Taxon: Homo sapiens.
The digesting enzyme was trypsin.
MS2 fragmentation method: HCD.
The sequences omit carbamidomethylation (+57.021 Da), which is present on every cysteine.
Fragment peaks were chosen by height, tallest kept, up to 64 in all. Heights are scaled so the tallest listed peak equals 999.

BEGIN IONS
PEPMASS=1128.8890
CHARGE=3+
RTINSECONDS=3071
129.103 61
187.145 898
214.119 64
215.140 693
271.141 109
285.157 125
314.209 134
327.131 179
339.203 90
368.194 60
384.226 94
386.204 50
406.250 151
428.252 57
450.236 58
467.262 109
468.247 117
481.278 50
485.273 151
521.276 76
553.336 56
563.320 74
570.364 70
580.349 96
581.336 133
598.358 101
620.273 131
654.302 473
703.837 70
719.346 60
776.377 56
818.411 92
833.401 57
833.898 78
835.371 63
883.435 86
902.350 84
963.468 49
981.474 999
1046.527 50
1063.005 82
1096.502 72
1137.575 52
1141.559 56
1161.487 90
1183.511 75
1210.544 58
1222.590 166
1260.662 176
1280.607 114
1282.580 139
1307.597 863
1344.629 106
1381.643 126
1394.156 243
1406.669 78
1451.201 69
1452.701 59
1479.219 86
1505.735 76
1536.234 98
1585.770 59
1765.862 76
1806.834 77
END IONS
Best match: TIVNGIVEDYRPPFYDVVPNDPSFEDMKK
Conf.: 99%
Alternatives: none
PTMs: none
Formula: C154H230N36O48S
Precursor mass error: +2.0 ppm
Matched intensity: 79%
Source protein: Activin receptor type-1-like (ACVRL1, P37023)
Protein's organism: Homo sapiens
Measured neutral mass: 3383.645 Da
Fragment assignments: y1-H2O+ = 129.103, a2+ = 187.145, internal VN = 214.119, b2+ = 215.140, internal VNG = 271.141, internal NGI = 285.157, b3+ = 314.209, internal PND = 327.131, internal IVNG = 384.226, y3+ = 406.250, b4+ = 428.252, b5-H2O+ = 467.262, b5-NH3+ = 468.247, b5+ = 485.273, y4+ = 521.276, a6+ = 570.364, b6-H2O+ = 580.349, b6-NH3+ = 581.336, b6+ = 598.358, internal PPFYD = 620.273, y11++ = 654.302, y12++ = 703.837, internal PPFYDV = 719.346, y8-H2O+ = 963.468, y8+ = 981.474, y18++ = 1063.005, y9+ = 1096.502, y10+ = 1210.544, y20++ = 1222.590, b11+ = 1260.662, y11+ = 1307.597, y22++ = 1344.629, y23++ = 1394.156, y12+ = 1406.669, y25++ = 1479.219, y13+ = 1505.735, y26++ = 1536.234, y27++ = 1585.770